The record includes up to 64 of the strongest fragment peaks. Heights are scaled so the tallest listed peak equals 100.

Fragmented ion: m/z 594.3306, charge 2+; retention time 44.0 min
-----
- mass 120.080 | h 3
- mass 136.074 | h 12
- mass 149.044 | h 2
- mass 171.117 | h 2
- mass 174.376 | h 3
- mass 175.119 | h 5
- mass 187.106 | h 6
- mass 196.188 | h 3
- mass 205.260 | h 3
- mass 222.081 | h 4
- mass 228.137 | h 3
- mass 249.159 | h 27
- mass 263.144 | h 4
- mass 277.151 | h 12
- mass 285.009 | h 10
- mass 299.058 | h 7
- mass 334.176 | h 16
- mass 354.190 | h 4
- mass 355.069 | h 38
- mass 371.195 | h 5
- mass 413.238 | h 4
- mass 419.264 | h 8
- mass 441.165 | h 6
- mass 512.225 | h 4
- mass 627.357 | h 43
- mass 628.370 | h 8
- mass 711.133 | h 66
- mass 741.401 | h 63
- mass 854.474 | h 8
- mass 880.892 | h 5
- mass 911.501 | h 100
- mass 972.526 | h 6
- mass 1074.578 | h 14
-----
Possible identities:
1) LYGINPNQLR (very high)
Chemical formula: C53H86N16O15
Calculated monoisotopic mass: 1186.6459 Da
Bond coverage: 6 of 9
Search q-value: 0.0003
Species: Drosophila melanogaster
Fragment matches: 136.074 Y immonium, 175.119 y1+, 249.159 a2+, 277.151 b2+, 334.176 b3+, 627.357 y5+, 741.401 y6+, 854.474 y7+, 911.501 y8+, 1074.578 y9+

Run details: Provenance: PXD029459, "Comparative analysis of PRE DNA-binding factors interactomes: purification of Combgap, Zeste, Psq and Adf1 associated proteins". The sample under study is from Drosophila melanogaster. Affinity purification coupled to mass spectrometry was used to identify proteins associated with four Polycomb Response Element DNA-binding factors (Combgap, Psq, Zeste and Adf1) in Drosophila. Nuclear extracts from S2 cells were immunoprecipitated with polyclonal antibodies against each factor or with non-immune rabbit IgG as a control, each in triplicate. S2 nuclear extract immunoprecipitated with antibody-coupled protein A Sepharose, SDS elution, TCA precipitation, SDC reduction/alkylation, trypsin digestion, SDB-RPS StageTip cleanup; nanoLC C18 reverse phase, Orbitrap Fusion Lumos, DDA with HCD. Cleaved with trypsin. The instrument was Orbitrap Fusion Lumos.